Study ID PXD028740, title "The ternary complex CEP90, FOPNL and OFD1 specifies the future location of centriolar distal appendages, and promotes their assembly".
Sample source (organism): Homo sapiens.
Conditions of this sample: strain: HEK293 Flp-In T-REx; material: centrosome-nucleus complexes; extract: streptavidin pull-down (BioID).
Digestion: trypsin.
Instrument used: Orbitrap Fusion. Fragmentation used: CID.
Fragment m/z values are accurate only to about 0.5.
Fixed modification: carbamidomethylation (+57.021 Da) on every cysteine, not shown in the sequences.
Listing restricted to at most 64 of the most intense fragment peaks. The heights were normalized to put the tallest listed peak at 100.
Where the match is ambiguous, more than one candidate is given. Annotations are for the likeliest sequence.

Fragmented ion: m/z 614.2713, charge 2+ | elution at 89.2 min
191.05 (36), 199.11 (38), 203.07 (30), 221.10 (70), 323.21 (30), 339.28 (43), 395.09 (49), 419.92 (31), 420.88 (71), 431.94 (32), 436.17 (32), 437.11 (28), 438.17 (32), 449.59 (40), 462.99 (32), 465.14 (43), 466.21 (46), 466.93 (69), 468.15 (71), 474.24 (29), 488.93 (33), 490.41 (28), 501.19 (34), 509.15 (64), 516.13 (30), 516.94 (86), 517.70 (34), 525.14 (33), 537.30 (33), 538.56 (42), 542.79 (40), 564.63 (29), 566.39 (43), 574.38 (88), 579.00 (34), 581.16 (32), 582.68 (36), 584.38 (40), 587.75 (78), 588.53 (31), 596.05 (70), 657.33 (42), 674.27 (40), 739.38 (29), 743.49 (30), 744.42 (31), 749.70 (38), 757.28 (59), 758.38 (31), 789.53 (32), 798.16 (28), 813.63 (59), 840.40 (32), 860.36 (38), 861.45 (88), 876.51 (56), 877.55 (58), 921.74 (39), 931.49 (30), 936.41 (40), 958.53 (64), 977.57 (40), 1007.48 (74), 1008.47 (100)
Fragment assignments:
876.51 → y8
1007.48 → y9
674.27 → b6
860.36 → b8
203.07 → b2-H2O
221.10 → y2 or b2
Possible identities:
#1 YGMPPQDAFTT | 75%
Neutral mass: 1226.528 Da